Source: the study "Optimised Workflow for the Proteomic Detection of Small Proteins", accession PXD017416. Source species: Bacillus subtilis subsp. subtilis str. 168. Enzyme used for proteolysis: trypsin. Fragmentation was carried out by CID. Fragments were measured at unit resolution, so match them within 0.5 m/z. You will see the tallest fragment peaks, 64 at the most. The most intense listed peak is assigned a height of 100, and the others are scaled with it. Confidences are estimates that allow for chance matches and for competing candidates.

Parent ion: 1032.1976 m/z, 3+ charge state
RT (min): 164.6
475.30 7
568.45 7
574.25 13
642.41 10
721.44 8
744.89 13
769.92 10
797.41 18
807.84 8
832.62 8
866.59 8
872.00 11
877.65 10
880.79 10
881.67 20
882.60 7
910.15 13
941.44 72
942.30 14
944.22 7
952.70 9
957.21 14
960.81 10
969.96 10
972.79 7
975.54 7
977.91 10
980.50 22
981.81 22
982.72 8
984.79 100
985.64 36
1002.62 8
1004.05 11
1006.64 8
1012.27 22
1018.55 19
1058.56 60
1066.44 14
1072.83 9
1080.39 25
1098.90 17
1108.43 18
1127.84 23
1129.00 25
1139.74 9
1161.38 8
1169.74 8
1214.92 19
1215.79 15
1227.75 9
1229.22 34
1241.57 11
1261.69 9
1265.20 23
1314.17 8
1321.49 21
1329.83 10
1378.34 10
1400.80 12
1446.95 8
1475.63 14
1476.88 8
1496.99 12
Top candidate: [Carbamyl]-GLQLLAELVFSPALEGDAFQSQYVAQEK [20%]; or [Carbamyl]-GLQLLAEIVFSPALEGDAFQSQYVAQEK [20%]
I/L variants: identical fragment masses.
Peaks accounted for (best match):
475.30  y4
574.25  y5
952.70  y8
1227.75  y10
941.44  y17^2
984.79  y18^2
568.45  b5
881.67  b8
1127.84  b10
1214.92  b11
975.54  y18-H2O^2
832.62  b16-H2O^2
882.60  b8 13C
1215.79  b11 13C